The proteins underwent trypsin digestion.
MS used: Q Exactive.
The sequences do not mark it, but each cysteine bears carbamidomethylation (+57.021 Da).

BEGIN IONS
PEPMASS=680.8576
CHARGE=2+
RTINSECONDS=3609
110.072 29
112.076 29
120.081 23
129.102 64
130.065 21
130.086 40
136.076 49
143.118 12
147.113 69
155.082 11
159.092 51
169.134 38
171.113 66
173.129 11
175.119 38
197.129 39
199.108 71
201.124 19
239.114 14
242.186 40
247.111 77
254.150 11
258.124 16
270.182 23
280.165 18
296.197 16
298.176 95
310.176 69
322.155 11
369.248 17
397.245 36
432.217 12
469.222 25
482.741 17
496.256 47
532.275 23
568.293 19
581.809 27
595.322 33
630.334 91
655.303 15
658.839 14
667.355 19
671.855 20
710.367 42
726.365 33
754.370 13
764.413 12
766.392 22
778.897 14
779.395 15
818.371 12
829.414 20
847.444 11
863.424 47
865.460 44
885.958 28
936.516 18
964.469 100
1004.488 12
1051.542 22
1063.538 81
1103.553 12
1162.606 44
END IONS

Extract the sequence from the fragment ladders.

Precursor at m/z 680.8576 and 2+, hence neutral mass 1359.701 Da.

Stepping through the y ions from the C-terminus, beginning from water plus a proton (19.018):
y1 147.113: +128.095 = K
y2 310.176: +163.063 = Y
y3 496.256: +186.080 = W
y4 595.322: +99.066 = V
y5 726.365: +131.043 = M
y6 863.424: +137.059 = H
y7 964.469: +101.045 = T
y8 1063.538: +99.069 = V
y9 1162.606: +99.068 = V
From the final y ion to the full peptide (MH+): 198.10 = possibly P + T (order not shown)

b ladder as read from the N-terminus, with a proton (1.007) as the base:
b2 199.108: +198.101 = possibly P + T (order not shown)
b3 298.176: +99.068 = V
b4 397.245: +99.069 = V
b(n) 766.392: +369.147 = a gap of unknown composition
b(n) 865.460: +99.068 = V
b(n) 1051.542: +186.082 = W
Spacing between the final b ion and MH+ minus water: 291.16 = possibly K + Y (order not shown)

Together the steps give <gap 198.101>VVTHMVWYK, with each open stretch written as its mass.

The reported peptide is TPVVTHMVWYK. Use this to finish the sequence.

Gap 198.101 -> TP (198.100)
Peptide mass: 1359.701 Da (calculated).

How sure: 0.99
Explained peaks:
- 110.072: Imm-H
- 129.102: y1-H2O
- 130.086: y1-NH3
- 136.076: Imm-Y
- 147.113: y1
- 159.092: Imm-W
- 169.134: int. PV-CO
- 171.113: a2
- 173.129: int. VT-CO
- 197.129: int. PV
- 199.108: b2
- 201.124: int. VT
- 239.114: int. TH
- 270.182: a3
- 280.165: b3-H2O
- 296.197: int. PVV
- 298.176: b3
- 310.176: y2
- 369.248: a4
- 397.245: b4
- 432.217: y6++
- 469.222: int. VTHM
- 482.741: y7++
- 496.256: y3
- 532.275: y8++
- 581.809: y9++
- 595.322: y4
- 630.334: y10++
- 671.855: precursor-H2O++
- 726.365: y5
- 766.392: b7
- 847.444: b8-H2O
- 863.424: y6
- 865.460: b8
- 964.469: y7
- 1051.542: b9
- 1063.538: y8
- 1162.606: y9